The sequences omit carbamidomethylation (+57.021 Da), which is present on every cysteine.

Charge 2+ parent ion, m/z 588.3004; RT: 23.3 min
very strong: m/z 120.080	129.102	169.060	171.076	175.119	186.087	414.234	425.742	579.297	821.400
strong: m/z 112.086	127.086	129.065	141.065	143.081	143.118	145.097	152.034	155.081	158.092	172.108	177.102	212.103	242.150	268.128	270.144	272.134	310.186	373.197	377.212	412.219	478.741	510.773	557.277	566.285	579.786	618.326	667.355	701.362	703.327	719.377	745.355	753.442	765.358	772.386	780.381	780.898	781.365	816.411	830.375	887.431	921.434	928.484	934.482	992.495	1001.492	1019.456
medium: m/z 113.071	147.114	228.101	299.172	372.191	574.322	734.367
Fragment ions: immonium R-NH3 (112.09); y1-NH3 (158.09); y1 (175.12); y2-NH3 (272.13); internal-IAN (299.17); precursor-H2O++ (579.30); precursor-NH3++ (579.79); b6 (703.33); y6 (734.37); b7 (816.41); y7 (821.40); y8 (934.48); b9 (1001.49)
Likeliest peptide: [+27.9949]-GRISCTIANR
Chance of being right: 75%
Could also be: something else (confidence 25%)
Neutral mass: 1174.586 Da

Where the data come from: The specimen is from Homo sapiens. Degenerated human intervertebral disc tissues from patients undergoing surgery for low back pain were graded histologically as mild or severe degeneration. Label-free proteomics compared protein abundance between the two groups, with matched plasma also analysed. Sample details: material: intervertebral disc; clinical group: degenerative disc disease. Enzyme: trypsin. Which instrument and fragmentation? Q Exactive HF and HCD.